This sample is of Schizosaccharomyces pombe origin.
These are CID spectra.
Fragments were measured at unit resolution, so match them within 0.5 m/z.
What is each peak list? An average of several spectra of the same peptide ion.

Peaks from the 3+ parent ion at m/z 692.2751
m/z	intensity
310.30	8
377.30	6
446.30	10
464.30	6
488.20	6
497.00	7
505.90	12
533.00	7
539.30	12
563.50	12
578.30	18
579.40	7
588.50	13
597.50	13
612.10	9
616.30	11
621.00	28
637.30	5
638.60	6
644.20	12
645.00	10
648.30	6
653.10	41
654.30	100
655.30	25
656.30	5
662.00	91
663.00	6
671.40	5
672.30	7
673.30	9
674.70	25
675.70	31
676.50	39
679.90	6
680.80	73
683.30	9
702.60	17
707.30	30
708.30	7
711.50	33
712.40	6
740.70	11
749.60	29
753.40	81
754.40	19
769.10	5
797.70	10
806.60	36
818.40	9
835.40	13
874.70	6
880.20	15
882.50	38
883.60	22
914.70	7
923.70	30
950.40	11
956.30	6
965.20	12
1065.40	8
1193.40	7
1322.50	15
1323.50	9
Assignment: DNSFNEQDDQEVDNDYK
Confidence in the match: very strong, 99%
Other candidates: -
Modified residues: none
Backbone bonds with an ion: 14 of 16
Protein match: Uncharacterized RNA-binding protein C23E6.01c (SPBC23E6.01c, O60176)
Position in protein: 35-51
Taxon: Schizosaccharomyces pombe
Stretches of unproven order: D1-N2, N14-D15
Peak labels:
654.30: y5
662.00: b11++
753.40: y6
653.10: b11-H2O++
882.50: y7
806.60: y13++
711.50: b12++
923.70: y15++
707.30: b6
749.60: y12++
621.00: y10++
655.30: y5 M+1
754.40: y6 M+1
578.30: b5
702.60: b12-H2O++
1322.50: b11
880.20: y14++
588.50: b10-H2O++
597.50: b10++
835.40: b7
563.50: y9++
505.90: y8++
965.20: b16++
539.30: y4
950.40: b8
446.30: b4-H2O
818.40: b7-NH3
1323.50: b11 M+1
1065.40: b9
310.30: y2
708.30: b6 M+1
579.40: b5 M+1
1193.40: b10
464.30: b4
377.30: y6++
769.10: b13++
637.30: y5-NH3